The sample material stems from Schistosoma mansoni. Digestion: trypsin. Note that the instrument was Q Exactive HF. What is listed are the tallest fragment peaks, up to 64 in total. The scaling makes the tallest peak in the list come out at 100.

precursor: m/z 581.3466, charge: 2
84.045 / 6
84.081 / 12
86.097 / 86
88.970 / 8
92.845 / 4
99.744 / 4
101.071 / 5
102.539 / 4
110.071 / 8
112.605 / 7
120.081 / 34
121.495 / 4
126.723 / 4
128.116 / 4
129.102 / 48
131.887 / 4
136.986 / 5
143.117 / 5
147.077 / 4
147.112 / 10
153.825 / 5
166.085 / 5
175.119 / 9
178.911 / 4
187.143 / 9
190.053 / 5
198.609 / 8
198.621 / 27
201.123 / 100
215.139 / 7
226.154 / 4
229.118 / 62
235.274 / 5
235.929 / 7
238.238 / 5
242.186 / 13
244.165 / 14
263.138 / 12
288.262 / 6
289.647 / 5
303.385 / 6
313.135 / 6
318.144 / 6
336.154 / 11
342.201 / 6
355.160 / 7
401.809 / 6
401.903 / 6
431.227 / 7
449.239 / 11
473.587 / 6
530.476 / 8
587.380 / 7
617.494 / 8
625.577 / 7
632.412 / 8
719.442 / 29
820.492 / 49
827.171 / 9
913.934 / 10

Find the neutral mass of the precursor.
The m/z less the proton mass (1.00728), all multiplied by 2, is 1160.679 Da.

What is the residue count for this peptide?
A total of 10 residues.

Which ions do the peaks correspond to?
ion	m/z
y1 +K	147.112
y2 +P	244.165
y5 +FLK	632.412
y6 +S	719.442
y7 +T	820.492
b2 +DL	229.118
b3 +L	342.201
y1-18	129.102
y2-18	226.154
a2	201.123
int(LT-28)	187.143
int(LT)	215.139
int(LK)	242.186
int(TSF-18)	318.144
int(TSF)	336.154
int(LTSF)	449.239
imm(K-17)	84.081
imm(L/I)	86.097
imm(F)	120.081

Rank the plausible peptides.
* DLLTSFLKPK (prob. 0.99)

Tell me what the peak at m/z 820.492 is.
m/z 820.492 corresponds to y7, i.e. the last 7 residues (TSFLKPK), charge 1+.